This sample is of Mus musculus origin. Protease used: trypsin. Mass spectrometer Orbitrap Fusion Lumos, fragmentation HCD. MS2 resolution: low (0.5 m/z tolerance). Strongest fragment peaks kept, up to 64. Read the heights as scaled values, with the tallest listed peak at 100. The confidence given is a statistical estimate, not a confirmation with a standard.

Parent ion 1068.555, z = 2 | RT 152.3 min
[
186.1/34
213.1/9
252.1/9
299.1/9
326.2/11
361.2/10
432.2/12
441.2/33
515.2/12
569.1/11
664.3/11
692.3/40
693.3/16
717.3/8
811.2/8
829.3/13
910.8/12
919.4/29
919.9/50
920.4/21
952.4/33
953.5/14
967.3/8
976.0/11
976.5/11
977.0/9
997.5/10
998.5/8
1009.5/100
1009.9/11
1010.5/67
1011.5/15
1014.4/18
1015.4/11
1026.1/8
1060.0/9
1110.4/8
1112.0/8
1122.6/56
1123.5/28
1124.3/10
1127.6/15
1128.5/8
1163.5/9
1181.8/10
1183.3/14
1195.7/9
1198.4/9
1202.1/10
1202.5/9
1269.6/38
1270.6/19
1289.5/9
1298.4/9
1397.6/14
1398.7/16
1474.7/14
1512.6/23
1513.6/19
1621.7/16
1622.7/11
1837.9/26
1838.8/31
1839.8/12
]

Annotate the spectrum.
y3 361.2, y4 432.2, y6 692.3, y8 952.4, y9 1009.5, y10 1122.6, y11 1269.6, y12 1397.6, y13 1512.6, y16 1837.9, y16²⁺ 919.9, y17²⁺ 976.0, b2 186.1, b3 299.1, b9 1014.4, b10 1127.6, b9-NH3 997.5, y6+i 693.3, y8+i 953.5, b9-NH3+i 998.5, b9+i 1015.4, y10+i 1123.5, b10+i 1128.5, y11+i 1270.6, y13+i 1513.6, y16+i 1838.8

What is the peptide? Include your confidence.
1. ANLPDLDQFLGPYPYATLK 99%

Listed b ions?
b2, b3, b9 and b10.

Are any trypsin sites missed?
The peptide contains none.

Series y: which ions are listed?
y3, y4, y6, y8, y9, y10, y11, y12, y13, y16 and y17.